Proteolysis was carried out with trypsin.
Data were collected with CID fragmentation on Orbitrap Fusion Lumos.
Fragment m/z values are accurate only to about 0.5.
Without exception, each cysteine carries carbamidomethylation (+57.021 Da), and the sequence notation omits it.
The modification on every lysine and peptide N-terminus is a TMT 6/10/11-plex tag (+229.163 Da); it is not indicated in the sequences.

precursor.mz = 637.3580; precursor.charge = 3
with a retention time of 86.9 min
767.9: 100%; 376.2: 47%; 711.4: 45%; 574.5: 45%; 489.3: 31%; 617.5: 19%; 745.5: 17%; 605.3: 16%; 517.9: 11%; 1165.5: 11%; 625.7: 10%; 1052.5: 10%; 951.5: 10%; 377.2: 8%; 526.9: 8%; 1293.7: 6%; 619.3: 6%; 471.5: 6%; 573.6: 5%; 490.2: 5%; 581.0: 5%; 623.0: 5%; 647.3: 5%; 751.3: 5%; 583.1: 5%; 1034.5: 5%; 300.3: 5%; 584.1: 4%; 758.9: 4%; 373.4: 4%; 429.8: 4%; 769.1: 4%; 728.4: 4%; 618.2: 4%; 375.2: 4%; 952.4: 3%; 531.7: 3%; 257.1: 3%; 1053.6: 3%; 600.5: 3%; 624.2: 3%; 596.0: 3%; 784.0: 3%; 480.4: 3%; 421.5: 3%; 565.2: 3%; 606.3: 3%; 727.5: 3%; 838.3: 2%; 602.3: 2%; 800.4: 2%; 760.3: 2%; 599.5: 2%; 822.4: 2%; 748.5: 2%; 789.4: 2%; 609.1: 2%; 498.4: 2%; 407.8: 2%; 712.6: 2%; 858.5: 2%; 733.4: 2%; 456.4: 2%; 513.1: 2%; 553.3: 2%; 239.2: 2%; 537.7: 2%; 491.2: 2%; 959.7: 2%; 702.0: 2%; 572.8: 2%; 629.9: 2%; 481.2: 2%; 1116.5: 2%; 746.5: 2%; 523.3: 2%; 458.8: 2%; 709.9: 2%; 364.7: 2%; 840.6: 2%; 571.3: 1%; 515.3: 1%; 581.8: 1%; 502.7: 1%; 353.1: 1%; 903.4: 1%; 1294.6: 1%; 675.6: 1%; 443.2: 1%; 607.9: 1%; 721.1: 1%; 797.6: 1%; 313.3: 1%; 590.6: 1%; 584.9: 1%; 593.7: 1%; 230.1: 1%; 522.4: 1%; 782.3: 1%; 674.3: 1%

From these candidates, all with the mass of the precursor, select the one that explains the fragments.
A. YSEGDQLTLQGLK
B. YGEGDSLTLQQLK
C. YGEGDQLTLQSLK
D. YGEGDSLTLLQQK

YGEGDSLTLQQLK, listed as B. The number of matched b and y ions is 8 for A, 16 for B, 5 for C and 13 for D.

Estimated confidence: 99%
Peak identities: y1 376.2, y1 M+1 377.2, y5²⁺ 429.8, y6²⁺ 480.4, y2 489.3, y2 M+1 490.2, b8-H2O²⁺ 517.9, b8²⁺ 526.9, b9-H2O²⁺ 574.5, y3 617.5, b10²⁺ 647.3, b11²⁺ 711.4, y4-H2O 727.5, y4-NH3 728.4, y4 745.5, y4 M+1 746.5, b5 751.3, b12²⁺ 767.9, b6 838.3, b7 951.5, b7 M+1 952.4, b8 1052.5, b8 M+1 1053.6, b9 1165.5, b10 1293.7, b10 M+1 1294.6